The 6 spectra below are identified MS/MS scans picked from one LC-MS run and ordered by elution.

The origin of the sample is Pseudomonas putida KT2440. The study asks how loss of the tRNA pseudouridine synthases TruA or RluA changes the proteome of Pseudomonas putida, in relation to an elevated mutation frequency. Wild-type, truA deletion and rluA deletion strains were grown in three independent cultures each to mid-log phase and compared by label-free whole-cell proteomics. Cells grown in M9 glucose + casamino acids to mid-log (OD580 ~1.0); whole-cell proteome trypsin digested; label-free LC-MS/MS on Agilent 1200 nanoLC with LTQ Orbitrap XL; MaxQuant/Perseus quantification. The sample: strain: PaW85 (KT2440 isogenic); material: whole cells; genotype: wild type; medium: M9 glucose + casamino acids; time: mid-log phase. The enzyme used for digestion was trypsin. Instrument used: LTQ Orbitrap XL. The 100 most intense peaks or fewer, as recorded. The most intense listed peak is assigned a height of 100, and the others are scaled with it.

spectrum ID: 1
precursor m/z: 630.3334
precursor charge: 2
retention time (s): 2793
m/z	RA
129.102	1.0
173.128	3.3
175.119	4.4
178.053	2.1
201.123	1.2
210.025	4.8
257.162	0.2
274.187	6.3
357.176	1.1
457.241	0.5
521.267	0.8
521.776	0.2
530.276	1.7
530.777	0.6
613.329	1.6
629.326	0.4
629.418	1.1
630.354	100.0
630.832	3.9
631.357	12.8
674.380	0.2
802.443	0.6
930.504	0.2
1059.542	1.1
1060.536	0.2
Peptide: SIEQQEKLER - 0.99
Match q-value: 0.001; Protein: diguanylate cyclase (PP_0129, Q88RK0); Species: Pseudomonas putida
Labelled peaks:
mz,ion
175.119,y1 +R
674.380,y5
802.443,y6 +Q
930.504,y7 +Q
1059.542,y8 +E
530.276,y8^2
201.123,b2 +SI
457.241,y7-17^2
521.267,y8-18^2
173.128,a2
530.777,y8^2+i
1060.536,y8+i

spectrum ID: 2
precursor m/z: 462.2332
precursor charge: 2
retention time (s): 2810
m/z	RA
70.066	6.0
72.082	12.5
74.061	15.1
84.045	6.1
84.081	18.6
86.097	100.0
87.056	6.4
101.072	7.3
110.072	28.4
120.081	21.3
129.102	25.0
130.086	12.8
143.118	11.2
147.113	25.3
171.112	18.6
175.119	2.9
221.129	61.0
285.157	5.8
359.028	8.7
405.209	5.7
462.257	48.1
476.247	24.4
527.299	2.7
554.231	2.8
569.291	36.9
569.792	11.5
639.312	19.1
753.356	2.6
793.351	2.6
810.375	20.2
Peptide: LGNYATER - 0.99
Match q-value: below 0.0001; Protein: ATP-dependent DNA helicase Rep (rep, Q88CB7); Species: Pseudomonas putida
Labelled peaks:
mz,ion
175.119,y1 +R
405.209,y3 +TE
476.247,y4 +A
639.312,y5 +Y
753.356,y6 +N
810.375,y7 +G
171.112,b2 +LG
285.157,b3 +N
793.351,y7-17
143.118,a2
74.061,immonium T
84.045,immonium E-18
86.097,immonium L/I
87.056,immonium N

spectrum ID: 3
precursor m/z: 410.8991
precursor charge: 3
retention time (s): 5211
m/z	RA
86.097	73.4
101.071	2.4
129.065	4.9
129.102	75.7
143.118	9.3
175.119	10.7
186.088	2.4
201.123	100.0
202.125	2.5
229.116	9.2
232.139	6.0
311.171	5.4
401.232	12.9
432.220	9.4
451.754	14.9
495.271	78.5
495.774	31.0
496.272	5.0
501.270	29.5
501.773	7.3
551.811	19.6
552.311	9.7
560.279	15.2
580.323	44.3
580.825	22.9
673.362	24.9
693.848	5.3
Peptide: AGLSSEELIRR - 0.85
Labelled peaks:
mz,ion
175.119,y1 +R
451.754,y7^2
495.271,y8^2 +S
551.811,y9^2 +L
580.323,y10^2 +G
129.065,b2 +AG
311.171,b4-18
101.071,a2
201.123,int(LS)
86.097,immonium L/I
202.125,int(LS)+i
495.774,y8^2+i
496.272,y8^2+2i
552.311,y9^2+i
580.825,y10^2+i

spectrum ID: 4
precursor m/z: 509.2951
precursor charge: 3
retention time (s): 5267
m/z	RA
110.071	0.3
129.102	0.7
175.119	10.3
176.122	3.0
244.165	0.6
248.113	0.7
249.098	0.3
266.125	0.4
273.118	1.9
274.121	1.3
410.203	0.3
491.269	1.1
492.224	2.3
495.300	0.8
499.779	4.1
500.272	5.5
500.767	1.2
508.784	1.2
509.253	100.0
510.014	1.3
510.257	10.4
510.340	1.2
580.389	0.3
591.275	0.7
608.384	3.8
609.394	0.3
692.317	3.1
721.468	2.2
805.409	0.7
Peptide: QRPIIIITSNNEK - 0.90
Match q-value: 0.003; Protein: ATPase, AAA family (PP_4573, Q88E93); Species: Pseudomonas putida
Labelled peaks:
mz,ion
591.275,y5
692.317,y6 +T
495.300,b4
608.384,b5 +I
721.468,b6 +I
129.102,y1-18
580.389,a5

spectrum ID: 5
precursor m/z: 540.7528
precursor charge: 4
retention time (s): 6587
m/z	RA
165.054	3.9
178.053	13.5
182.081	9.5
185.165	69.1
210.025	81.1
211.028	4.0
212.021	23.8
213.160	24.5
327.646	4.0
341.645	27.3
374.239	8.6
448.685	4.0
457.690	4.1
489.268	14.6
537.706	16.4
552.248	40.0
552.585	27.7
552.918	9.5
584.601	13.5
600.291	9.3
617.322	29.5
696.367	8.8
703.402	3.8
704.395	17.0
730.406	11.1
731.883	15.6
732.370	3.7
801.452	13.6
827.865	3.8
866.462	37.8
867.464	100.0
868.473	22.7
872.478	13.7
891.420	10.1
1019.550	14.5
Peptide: GRGGGHC(+57.02)MTC(+57.02)PIVRDPINY - 0.90
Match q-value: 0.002; Protein: Arginine deiminase (arcA, Q88P52); Species: Pseudomonas putida
Labelled peaks:
mz,ion
182.081,y1 +Y
341.645,b7^2
457.690,b9^2 +MT
537.706,b10^2 +C(+57.02)
827.865,b15^2
552.248,b15^3
584.601,b16^3 +P
448.685,b9-18^2
552.585,b15^3+i
552.918,b15^3+2i

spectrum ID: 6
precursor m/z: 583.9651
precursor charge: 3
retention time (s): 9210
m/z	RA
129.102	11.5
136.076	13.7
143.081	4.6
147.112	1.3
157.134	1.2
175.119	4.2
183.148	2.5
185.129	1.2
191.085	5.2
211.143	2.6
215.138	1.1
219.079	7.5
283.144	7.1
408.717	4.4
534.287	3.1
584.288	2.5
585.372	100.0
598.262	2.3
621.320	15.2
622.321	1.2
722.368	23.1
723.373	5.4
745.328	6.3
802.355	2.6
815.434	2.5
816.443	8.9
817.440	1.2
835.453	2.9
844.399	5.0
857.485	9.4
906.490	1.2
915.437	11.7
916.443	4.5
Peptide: LSMHEFVALTSTNTAK - 0.99
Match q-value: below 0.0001
Labelled peaks:
mz,ion
147.112,y1 +K
534.287,y5
621.320,y6 +S
722.368,y7 +T
835.453,y8 +L
906.490,y9 +A
598.262,b5
745.328,b6 +F
844.399,b7 +V
915.437,b8 +A
129.102,y1-18
157.134,int(AL-28)
185.129,int(AL)
191.085,int(SM-28)
215.138,int(LT)
219.079,int(SM)
622.321,y6+i
723.373,y7+i
916.443,b8+i